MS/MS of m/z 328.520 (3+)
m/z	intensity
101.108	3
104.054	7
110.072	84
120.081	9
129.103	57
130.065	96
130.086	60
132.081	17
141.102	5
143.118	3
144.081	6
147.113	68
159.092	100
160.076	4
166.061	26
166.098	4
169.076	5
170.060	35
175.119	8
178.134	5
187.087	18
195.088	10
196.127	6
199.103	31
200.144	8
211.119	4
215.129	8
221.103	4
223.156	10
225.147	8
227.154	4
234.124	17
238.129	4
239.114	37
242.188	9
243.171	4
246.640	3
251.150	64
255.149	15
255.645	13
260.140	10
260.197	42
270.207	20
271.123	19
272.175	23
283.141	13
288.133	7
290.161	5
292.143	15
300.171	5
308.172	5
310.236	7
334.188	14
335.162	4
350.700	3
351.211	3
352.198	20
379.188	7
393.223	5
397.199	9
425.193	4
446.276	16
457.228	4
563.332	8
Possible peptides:
* IHTWWLK [0.98]
Mods: none
Chemical formula: C50H70N12O9
Share of listed intensity explained: 57%
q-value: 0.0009
Source protein: glutaminase (pdx-2, Q1K8F5)
Location: 229-235
Taxon: Neurospora crassa
Neutral mass: 982.538 Da
Residues whose order the peaks leave open: I1-H2
Assignments: 159.092 = immonium W, 110.072 = immonium H, 147.113 = y1, 251.150 = b2, 130.086 = y1-17, 129.103 = y1-18, 260.197 = y2, 239.114 = int HT, 272.175 = int WL-28, 352.198 = b3, 446.276 = y3, 334.188 = b3-18, 260.140 = int TW-28, 223.156 = a2, 242.188 = y2-18, 215.129 = y3-17^2, 288.133 = int TW, 308.172 = y4-17^2, 300.171 = int WL, 243.171 = y2-17, 221.103 = int HT-18, 425.193 = int HTW, 211.119 = int HT-28, 101.108 = immonium K

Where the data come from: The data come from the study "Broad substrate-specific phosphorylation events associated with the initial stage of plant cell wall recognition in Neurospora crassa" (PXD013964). Sample from Neurospora crassa. The protease here was trypsin. Acquisition instrument: Q Exactive.